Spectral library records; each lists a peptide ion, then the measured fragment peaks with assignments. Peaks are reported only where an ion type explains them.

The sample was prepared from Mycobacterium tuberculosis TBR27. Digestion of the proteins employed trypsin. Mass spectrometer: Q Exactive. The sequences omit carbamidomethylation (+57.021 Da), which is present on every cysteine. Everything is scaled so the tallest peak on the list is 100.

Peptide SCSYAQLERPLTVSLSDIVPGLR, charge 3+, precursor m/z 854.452
136.075(11) [imm(Y)],155.081(6) [internal-PG],173.129(13) [internal-TV-CO],175.119(28) [y1],201.123(23) [internal-TV],220.075(8) [a2],248.069(58) [b2],317.091(23) [b3-H2O],335.102(23) [b3],425.251(26) [y4-NH3]
442.276(85) [y4],480.159(11) [b4-H2O],541.345(47) [y5],551.191(9) [b5-H2O],654.427(76) [y6],703.840(9) [b12²⁺],811.977(26) [y15²⁺],812.483(39) [y15²⁺ M+1],856.489(100) [y8],876.504(25) [y16²⁺]
877.003(31) [y16²⁺ M+1],933.042(44) [y17²⁺],969.572(25) [y9],997.073(50) [y18²⁺],1032.592(45) [y19²⁺],1033.095(80) [y19²⁺ M+1],1056.596(47) [y10],1095.488(23) [b9],1114.133(21) [y20²⁺],1114.628(42) [y20²⁺ M+1]
1157.639(41) [y21²⁺],1158.145(64) [y21²⁺ M+1]
Assignment confidence: firm

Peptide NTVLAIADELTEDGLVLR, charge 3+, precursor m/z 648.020
157.133(13) [internal-LA-CO],173.129(2) [internal-TV-CO],175.119(35) [y1],185.129(16) [internal-LA],185.165(8) [internal-VL-CO],187.071(14) [internal-AD],187.145(2) [internal-LT-CO],188.103(19) [a2],197.129(3) [internal-LT-H2O],198.087(18) [b2-H2O]
199.072(3) [b2-NH3],201.124(2) [internal-TV],203.103(12) [internal-TE-CO],213.087(2) [internal-TE-H2O],213.159(13) [internal-VL],215.139(7) [internal-LT],216.098(36) [b2],217.082(3) [internal-DE-CO],227.065(3) [internal-DE-H2O],231.097(12) [internal-TE]
243.133(2) [internal-EL],245.077(19) [internal-DE],256.166(2) [internal-AIA],270.182(3) [internal-GLV],271.176(5) [y2-NH3],284.197(10) [internal-VLA],286.140(3) [internal-DGL],287.171(10) [a3],288.204(24) [y2],297.155(27) [b3-H2O]
298.212(5) [internal-LAI],300.154(3) [internal-IAD],315.166(28) [b3],316.115(12) [internal-ADE],346.124(3) [internal-TED],358.160(5) [internal-DEL],370.245(3) [y3-NH3],371.192(3) [internal-AIAD],387.272(30) [y3],410.240(2) [b4-H2O]
415.180(2) [internal-EDGL],428.249(11) [b4],429.197(5) [internal-IADE],481.276(17) [b5-H2O],482.264(7) [b5-NH3],499.286(32) [b5],500.355(7) [y4],557.377(86) [y5],584.368(2) [a6],594.362(11) [b6-H2O]
612.374(12) [b6],665.394(2) [b7-H2O],666.388(7) [b7-NH3],672.402(80) [y6],713.385(2) [y13-H2O²⁺],780.434(2) [b8-H2O],783.439(11) [y7-H2O],801.447(63) [y7],884.481(7) [y8-H2O],902.493(100) [y8]
909.465(6) [b9-H2O],910.463(7) [b9-NH3],927.483(3) [b9],928.474(2) [b9 M+1],997.574(8) [y9-H2O],1015.574(17) [y9],1126.607(3) [y10-H2O],1144.627(6) [y10],1241.647(7) [y11-H2O],1259.655(7) [y11]
1260.677(5) [y11 M+1],1312.676(7) [y12-H2O],1330.683(7) [y12],1331.690(7) [y12 M+1]
Assignment confidence: firm